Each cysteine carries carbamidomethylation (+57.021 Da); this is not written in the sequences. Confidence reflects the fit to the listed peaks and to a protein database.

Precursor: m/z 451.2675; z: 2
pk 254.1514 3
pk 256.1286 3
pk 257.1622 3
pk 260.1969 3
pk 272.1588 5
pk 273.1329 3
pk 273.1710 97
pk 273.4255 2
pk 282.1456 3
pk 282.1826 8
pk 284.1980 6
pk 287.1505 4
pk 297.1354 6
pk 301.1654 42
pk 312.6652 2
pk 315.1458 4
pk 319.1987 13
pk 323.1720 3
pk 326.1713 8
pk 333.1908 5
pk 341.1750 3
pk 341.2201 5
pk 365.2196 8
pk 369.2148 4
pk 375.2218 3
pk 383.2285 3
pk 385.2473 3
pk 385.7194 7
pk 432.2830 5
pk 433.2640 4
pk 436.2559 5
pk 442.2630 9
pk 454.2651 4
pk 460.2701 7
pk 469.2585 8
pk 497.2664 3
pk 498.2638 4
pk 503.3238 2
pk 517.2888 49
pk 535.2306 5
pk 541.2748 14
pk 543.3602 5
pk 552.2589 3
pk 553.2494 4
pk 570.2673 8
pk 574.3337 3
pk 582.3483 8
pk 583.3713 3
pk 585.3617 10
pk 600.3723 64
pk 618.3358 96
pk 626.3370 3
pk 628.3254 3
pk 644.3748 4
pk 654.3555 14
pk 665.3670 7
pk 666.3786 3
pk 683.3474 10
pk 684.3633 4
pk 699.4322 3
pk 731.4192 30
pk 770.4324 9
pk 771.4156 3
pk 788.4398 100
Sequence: LGLTGWVR
Conf.: 0.99
Modified residues: none; Error: +2.6 ppm; Neutral mass: 900.520 Da
Labelled peaks:
| m/z | ion |
|---|---|
| 254.1514 | int(GLT-H2O) |
| 257.1622 | y2-NH3 |
| 272.1588 | int(GLT) |
| 284.1980 | b3 |
| 385.2473 | b4 |
| 385.7194 | y7-H2O²⁺ |
| 442.2630 | b5 |
| 460.2701 | y3 |
| 517.2888 | y4 |
| 618.3358 | y5 |
| 731.4192 | y6 |
| 770.4324 | y7-H2O |
| 771.4156 | y7-NH3 |
| 788.4398 | y7 |

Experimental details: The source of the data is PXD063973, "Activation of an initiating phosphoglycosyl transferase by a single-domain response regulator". Species sampled: Myxococcus xanthus DK 1622. The sample: strain: DK1622 background; material: cells. Digest: trypsin. Setup: Orbitrap Exploris 480, HCD.